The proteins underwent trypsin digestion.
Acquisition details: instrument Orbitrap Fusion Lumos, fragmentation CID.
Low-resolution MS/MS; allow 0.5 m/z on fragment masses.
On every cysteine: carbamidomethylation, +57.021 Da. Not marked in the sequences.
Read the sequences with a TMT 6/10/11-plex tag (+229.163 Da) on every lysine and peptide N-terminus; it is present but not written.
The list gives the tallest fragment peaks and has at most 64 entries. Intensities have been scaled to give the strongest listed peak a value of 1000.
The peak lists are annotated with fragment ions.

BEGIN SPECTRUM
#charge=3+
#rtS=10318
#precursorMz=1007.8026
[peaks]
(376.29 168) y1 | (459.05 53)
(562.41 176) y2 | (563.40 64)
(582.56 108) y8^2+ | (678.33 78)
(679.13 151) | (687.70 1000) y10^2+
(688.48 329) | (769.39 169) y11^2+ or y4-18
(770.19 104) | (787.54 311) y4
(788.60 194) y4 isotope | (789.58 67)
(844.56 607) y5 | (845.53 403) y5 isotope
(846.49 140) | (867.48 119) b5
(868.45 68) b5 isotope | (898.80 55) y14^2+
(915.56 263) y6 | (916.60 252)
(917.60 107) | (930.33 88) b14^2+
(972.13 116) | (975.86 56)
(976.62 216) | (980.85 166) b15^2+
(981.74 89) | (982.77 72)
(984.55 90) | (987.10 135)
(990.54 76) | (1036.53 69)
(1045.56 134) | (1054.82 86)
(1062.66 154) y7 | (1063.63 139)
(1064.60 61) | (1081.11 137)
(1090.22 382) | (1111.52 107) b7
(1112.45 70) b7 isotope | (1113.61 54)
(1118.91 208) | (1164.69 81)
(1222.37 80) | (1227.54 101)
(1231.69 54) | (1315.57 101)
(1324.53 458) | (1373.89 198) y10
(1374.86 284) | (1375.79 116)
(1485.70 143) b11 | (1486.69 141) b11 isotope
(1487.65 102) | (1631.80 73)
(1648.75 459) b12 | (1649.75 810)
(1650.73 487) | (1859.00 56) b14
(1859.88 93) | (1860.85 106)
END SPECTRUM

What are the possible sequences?
MTEEFDEDSGDYPLTM(ox)AGPQWK (99%)

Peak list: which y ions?
y1, y2, y4, y5, y6, y7, y8, y10 and y14.

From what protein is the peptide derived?
Cohesin subunit SA-2 (STAG2, Q8N3U4), residues 148 to 169.